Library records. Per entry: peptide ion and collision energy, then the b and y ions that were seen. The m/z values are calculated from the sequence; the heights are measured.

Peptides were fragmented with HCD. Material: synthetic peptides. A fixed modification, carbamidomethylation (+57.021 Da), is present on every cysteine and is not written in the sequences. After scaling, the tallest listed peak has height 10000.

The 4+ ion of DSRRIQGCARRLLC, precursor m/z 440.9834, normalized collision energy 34
179.048, 10000 (y1)
258.138, 1578 (b4++)
292.133, 1053 (y2)
400.872, 1053 (b10+++)
407.220, 1053 (b7++)
452.906, 2106 (b11+++)
468.255, 2106 (y11+++)
474.747, 526 (y7++)
503.258, 7896 (y8++)
528.295, 1053 (b13+++)
561.318, 526 (y4)
567.287, 5791 (y9++)
623.829, 1578 (y10++)

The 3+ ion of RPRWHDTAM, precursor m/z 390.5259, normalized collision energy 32
150.058, 3899 (y1)
205.635, 100 (b3++)
221.095, 500 (y2)
254.161, 200 (b2)
298.674, 100 (b4++)
367.204, 2000 (b5++)
410.262, 100 (b3)
424.717, 10000 (b6++)
475.241, 3701 (b7++)
510.760, 1100 (b8++)

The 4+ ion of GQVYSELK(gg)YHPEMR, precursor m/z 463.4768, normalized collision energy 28
175.119, 700 (y1)
186.087, 4399 (b2)
266.631, 1600 (y4++)
285.156, 800 (b3)
306.159, 1000 (y2)
335.160, 200 (y5++)
358.843, 200 (y7+++)
396.538, 500 (y8+++)
416.692, 1100 (y6++)
435.202, 200 (y3)
468.563, 900 (y10+++)
522.917, 2100 (y11+++)
532.255, 3999 (y4)
535.251, 1700 (b5)
537.761, 3501 (y7++)
555.940, 500 (y12+++)
594.303, 4099 (y8++)
658.824, 2100 (y9++)
669.314, 1200 (y5)
702.340, 10000 (y10++)
783.872, 2200 (y11++)
832.377, 1300 (y6)
1074.515, 200 (y7)

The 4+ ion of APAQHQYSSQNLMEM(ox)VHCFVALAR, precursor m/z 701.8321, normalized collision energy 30
169.097, 1300 (b2)
175.119, 1200 (y1)
240.134, 300 (b3)
246.156, 600 (y2)
317.159, 300 (b6++)
359.240, 200 (y3)
398.690, 700 (b7++)
430.277, 1801 (y4)
442.206, 1200 (b8++)
485.723, 400 (b9++)
487.255, 2000 (y8++)
529.346, 800 (y5)
536.790, 900 (y9++)
549.752, 1400 (b10++)
606.773, 2600 (b11++)
610.307, 1801 (y10++)
633.310, 1100 (b6)
663.315, 900 (b12++)
674.829, 3501 (y11++)
676.414, 1200 (y6)
740.349, 10000 (y12++)
796.374, 1400 (b7)
796.891, 3799 (y13++)
813.045, 400 (y20+++)
836.445, 3401 (y7)
853.912, 3999 (y14++)
879.410, 700 (y22+++)
883.406, 1300 (b8)
911.761, 400 (y23+++)
917.942, 300 (y15++)
961.458, 800 (y16++)
970.438, 800 (b9)
973.504, 3799 (y8)
1004.974, 300 (y17++)
1072.572, 1300 (y9)
1098.496, 700 (b10)
1348.650, 300 (y11)

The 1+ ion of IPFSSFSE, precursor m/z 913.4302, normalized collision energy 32
211.144, 9302 (b2)
235.092, 2400 (y2)
358.213, 3601 (b3)
382.161, 1801 (y3)
445.245, 5200 (b4)
532.277, 2800 (b5)
556.225, 1400 (y5)
679.345, 1600 (b6)
766.377, 1100 (b7)
800.346, 10000 (y7)

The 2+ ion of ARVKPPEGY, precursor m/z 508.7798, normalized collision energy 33
182.081, 2200 (y1)
228.146, 1500 (b2)
239.103, 1400 (y2)
276.684, 5098 (b5++)
325.211, 2800 (b6++)
327.214, 1100 (b3)
368.145, 200 (y3)
389.732, 10000 (b7++)
418.243, 4299 (b8++)
455.309, 9102 (b4)
465.198, 2300 (y4)
473.261, 200 (y8++)
552.362, 1801 (b5)
562.251, 9102 (y5)
649.414, 600 (b6)
690.346, 600 (y6)
778.457, 1400 (b7)
789.414, 700 (y7)
835.478, 800 (b8)

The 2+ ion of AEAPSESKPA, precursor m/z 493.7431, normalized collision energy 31
187.108, 2000 (y2)
201.087, 8501 (b2)
272.124, 1300 (b3)
315.203, 500 (y3)
358.185, 10000 (y7++)
393.703, 1500 (y8++)
402.235, 800 (y4)
531.277, 600 (y5)
618.309, 2600 (y6)
715.362, 3401 (y7)
786.399, 1600 (y8)